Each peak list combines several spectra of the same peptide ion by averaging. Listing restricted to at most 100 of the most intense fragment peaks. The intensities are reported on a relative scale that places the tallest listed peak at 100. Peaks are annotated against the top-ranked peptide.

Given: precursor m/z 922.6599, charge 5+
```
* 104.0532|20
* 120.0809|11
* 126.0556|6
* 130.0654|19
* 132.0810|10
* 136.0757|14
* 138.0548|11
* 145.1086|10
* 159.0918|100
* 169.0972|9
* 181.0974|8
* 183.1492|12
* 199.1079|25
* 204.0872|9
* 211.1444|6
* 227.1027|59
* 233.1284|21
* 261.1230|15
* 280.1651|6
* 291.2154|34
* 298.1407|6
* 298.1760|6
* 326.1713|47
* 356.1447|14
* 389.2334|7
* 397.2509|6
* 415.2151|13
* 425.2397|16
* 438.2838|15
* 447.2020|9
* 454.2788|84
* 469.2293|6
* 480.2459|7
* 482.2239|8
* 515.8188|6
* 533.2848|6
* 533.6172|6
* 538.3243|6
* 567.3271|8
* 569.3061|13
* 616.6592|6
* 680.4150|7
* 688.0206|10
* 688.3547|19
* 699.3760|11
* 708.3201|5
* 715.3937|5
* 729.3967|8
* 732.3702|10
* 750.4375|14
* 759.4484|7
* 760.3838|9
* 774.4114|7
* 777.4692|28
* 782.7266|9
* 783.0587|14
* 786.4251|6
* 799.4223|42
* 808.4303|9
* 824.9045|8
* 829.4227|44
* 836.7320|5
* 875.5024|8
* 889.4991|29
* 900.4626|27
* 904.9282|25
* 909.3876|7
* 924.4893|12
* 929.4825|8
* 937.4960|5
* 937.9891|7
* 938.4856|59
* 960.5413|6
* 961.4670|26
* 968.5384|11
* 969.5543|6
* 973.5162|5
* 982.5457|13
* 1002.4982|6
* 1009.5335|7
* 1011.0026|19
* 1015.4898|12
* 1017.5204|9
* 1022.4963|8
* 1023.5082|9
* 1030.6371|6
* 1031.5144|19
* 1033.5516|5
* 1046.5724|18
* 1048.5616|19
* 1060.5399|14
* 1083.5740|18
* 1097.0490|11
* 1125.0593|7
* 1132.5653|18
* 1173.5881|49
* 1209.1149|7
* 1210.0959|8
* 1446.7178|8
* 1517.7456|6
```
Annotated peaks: 104.0532 -> M immonium | 120.0809 -> F immonium | 136.0757 -> Y immonium | 145.1086 -> cleaved tag | 159.0918 -> W immonium | 169.0972 -> internal AP | 181.0974 -> internal TP-H2O | 199.1079 -> internal TP | 227.1027 -> internal PE | 233.1284 -> internal PY-CO | 261.1230 -> internal PY | 291.2154 -> y1 | 298.1407 -> internal APE | 326.1713 -> internal PEV | 415.2151 -> y5²⁺ | 425.2397 -> internal PEVV | 447.2020 -> internal PYW | 454.2788 -> y2 | 515.8188 -> b6²⁺ | 538.3243 -> internal PEVVL | 569.3061 -> y3 | 688.0206 -> b14³⁺ | 688.3547 -> b14³⁺ iso1 | 729.3967 -> b9²⁺ | 732.3702 -> y4 | 760.3838 -> y10²⁺ | 782.7266 -> y17³⁺ | 783.0587 -> y17³⁺ iso1 | 799.4223 -> b11-H2O²⁺ | 808.4303 -> b11²⁺ | 824.9045 -> y11²⁺ | 829.4227 -> y5 | 889.4991 -> b13-H3PO4²⁺ | 900.4626 -> y6 | 904.9282 -> y12²⁺ | 929.4825 -> b13-H2O²⁺ | 938.4856 -> b13²⁺ | 961.4670 -> y13²⁺ | 982.5457 -> b14-H3PO4²⁺ | 1002.4982 -> y14-NH3²⁺ | 1011.0026 -> y14²⁺ | 1015.4898 -> y7 | 1030.6371 -> b6 | 1060.5399 -> y15²⁺ | 1083.5740 -> b16-H3PO4²⁺ | 1097.0490 -> b15²⁺ | 1125.0593 -> y16²⁺ | 1132.5653 -> b16²⁺ | 1173.5881 -> y17²⁺ | 1209.1149 -> y18²⁺
Rank 1: (itraq4)-TLQK(itraq4)RDS(ph)FIGTPYWMAPEVVLC(cam)ETMK(itraq4)DAPYDYK(itraq4), probability 0.75 or (itraq4)-TLQK(itraq4)RDSFIGT(ph)PYWMAPEVVLC(cam)ETMK(itraq4)DAPYDYK(itraq4), probability 0.20
Too few site-determining ions to place the modification firmly.

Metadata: Organism of origin: Mus musculus. Fragment ions were generated by HCD.